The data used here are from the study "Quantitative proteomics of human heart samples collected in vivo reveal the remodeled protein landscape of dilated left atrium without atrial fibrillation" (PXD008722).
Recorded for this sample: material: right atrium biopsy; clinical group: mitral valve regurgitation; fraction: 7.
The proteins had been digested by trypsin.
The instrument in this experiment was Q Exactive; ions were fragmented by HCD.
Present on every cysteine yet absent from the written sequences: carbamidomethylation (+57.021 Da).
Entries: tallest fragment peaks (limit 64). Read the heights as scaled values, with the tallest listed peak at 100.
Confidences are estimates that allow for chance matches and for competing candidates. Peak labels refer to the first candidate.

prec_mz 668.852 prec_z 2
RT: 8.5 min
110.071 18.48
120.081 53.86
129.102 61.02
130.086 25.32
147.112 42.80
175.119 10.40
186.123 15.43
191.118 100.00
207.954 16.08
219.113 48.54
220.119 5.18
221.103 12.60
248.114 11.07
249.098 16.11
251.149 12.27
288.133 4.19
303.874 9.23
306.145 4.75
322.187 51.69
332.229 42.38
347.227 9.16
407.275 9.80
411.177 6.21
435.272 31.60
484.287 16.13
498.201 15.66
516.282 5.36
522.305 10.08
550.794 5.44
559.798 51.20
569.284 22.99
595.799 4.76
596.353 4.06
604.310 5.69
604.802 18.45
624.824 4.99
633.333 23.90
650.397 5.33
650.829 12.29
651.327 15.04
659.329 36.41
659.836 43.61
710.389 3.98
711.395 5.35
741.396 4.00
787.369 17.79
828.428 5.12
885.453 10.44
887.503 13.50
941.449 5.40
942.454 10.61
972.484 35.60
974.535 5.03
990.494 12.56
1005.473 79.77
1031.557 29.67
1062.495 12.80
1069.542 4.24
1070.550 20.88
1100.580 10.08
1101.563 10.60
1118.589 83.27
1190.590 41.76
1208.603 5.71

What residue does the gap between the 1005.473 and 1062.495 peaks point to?
The two peaks differ by 57.022; this matches glycine (G), residue mass 57.021.

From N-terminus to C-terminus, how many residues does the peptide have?
13 residues.

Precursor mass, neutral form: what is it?
1335.689 Da; that is (m/z − 1.00728) times 2.

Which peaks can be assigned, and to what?
147.112: y1 +K; 332.229: y3 +GK; 887.503: y8; 974.535: y9 +S; 1031.557: y10 +G; 516.282: y10++; 1118.589: y11 +S; 559.798: y11++; 633.333: y12++ +F; 219.113: b2 +AF; 306.145: b3 +S; 1005.473: b10; 1062.495: b11 +G; 1190.590: b12 +K; 595.799: b12++; 129.102: y1-H2O; 130.086: y1-NH3; 1100.580: y11-H2O; 1101.563: y11-NH3; 550.794: y11-H2O++; 624.824: y12-NH3++; 288.133: b3-H2O; 191.118: a2; 186.123: GK internal; 120.081: imm F

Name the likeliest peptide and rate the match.
AFSGSGNRLDGKK, almost certain, 99%

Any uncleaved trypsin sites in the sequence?
Missed cleavage count: 2; located after R8 and K12.